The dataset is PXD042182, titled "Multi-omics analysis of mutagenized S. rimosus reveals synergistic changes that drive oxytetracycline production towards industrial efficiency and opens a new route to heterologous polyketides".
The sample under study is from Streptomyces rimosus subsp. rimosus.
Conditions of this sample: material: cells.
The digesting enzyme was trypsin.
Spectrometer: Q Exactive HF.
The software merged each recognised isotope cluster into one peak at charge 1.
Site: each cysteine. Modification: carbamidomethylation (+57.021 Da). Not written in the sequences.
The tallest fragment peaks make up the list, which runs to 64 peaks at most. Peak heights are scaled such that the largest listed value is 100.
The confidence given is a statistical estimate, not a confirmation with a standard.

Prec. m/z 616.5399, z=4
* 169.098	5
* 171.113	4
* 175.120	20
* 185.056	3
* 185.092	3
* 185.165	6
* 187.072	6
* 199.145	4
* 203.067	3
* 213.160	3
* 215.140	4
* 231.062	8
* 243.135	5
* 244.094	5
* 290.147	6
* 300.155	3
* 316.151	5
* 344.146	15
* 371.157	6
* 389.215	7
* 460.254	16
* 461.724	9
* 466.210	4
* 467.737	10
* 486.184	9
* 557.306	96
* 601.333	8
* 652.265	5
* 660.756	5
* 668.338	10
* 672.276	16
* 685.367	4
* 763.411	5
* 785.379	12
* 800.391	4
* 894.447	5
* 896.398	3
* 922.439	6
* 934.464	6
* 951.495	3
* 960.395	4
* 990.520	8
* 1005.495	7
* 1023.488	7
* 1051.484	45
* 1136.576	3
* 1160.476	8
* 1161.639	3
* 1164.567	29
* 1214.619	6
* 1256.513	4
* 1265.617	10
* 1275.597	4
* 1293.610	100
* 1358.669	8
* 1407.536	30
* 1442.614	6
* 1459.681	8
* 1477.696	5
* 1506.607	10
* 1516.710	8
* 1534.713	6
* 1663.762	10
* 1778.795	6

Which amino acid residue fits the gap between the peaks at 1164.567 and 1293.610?
gap=129.043; residue=glutamate (E); residue mass=129.043

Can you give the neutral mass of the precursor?
Subtract 1.00728 from the m/z and multiply the result by 4: 2462.130 Da.

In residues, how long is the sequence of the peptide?
22 residues in total.

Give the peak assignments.
175.120 [y1 +R]; 290.147 [y2 +D]; 389.215 [y3 +V]; 460.254 [y4 +A]; 557.306 [y5 +P]; 685.367 [y6 +Q]; 800.391 [y7 +D]; 785.379 [b7]; 922.439 [b8 +H]; 461.724 [b8^2]; 1051.484 [b9 +E]; 1164.567 [b10 +L]; 1293.610 [b11 +E]; 1477.696 [b13 +PS]; 1534.713 [b14 +G]; 1663.762 [b15 +E]; 1778.795 [b16 +D]; 668.338 [y6-NH3]; 1275.597 [b11-H2O]; 1459.681 [b13-H2O]; 1516.710 [b14-H2O]; 894.447 [a8]; 1023.488 [a9]; 1136.576 [a10]; 1265.617 [a11]; 169.098 [internal PA]; 171.113 [internal AV]; 185.092 [internal PS]; 187.072 [internal GE]; 215.140 [internal EL-CO]; 243.135 [internal EL]; 244.094 [internal DQ]; 371.157 [internal EPSG]; 486.184 [internal PSGED]

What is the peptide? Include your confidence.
{"ALRAEEDHELEPSGEDQPAVDR": "secure, 99%"}

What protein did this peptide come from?
DUF2795 domain-containing protein (SRIMR7_36680, A0ABY3ZBM1), residues 29 to 50.